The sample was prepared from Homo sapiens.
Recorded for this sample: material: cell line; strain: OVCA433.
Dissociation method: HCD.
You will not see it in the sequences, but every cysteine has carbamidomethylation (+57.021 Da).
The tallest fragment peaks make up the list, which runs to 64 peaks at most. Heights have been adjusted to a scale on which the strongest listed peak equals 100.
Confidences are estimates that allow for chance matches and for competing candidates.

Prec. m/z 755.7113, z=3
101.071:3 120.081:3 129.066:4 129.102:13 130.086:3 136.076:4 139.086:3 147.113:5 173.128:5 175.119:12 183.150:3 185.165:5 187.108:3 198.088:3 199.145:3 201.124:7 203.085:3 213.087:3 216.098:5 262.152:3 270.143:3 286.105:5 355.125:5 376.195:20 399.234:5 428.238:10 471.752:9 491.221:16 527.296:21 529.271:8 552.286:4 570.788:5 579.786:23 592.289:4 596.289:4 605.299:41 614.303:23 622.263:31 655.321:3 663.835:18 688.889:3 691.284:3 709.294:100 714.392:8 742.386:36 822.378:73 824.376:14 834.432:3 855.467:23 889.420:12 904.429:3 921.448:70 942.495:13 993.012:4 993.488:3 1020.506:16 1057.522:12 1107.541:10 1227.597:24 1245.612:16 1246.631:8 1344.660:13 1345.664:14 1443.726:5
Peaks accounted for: 175.12: y1+ +R, 262.15: y2+ +S, 376.20: y3+ +N, 491.22: y4+ +D, 622.26: y5+ +M, 709.29: y6+ +S, 822.38: y7+ +L, 921.45: y8+ +V, 1020.51: y9+ +V, 1107.54: y10+ +S, 399.23: b3+ +REL, 527.30: b4+ +Q, 742.39: b6+ +SQ, 855.47: b7+ +I, 428.24: b7++, 942.50: b8+ +S, 471.75: b8++, 1057.52: b9+ +D, 529.27: b9++, 579.79: b10++ +T, 1245.61: b11+ +S, 1344.66: b12+ +V, 1443.73: b13+ +V, 691.28: y6-H2O+, 904.43: y8-NH3+, 596.29: y11-NH3++, 570.79: b10-H2O++, 1227.60: b11-H2O+, 614.30: b11-H2O++, 663.84: b12-H2O++, 993.49: b18-H2O++, 714.39: a6+, 173.13: internal IS-CO, 187.11: internal SV, 198.09: internal QS-H2O, 199.15: internal VV, 201.12: internal IS, 216.10: internal QS, 101.07: Imm-Q, 1345.66: b12+ isotope
Proposed peptides:
1) RELQSQISDTSVVLSMDNSR [0.99]
PTMs: none; Explained intensity: 81%; Species: Homo sapiens; Residues whose order the peaks leave open: R1-L3, S5-Q6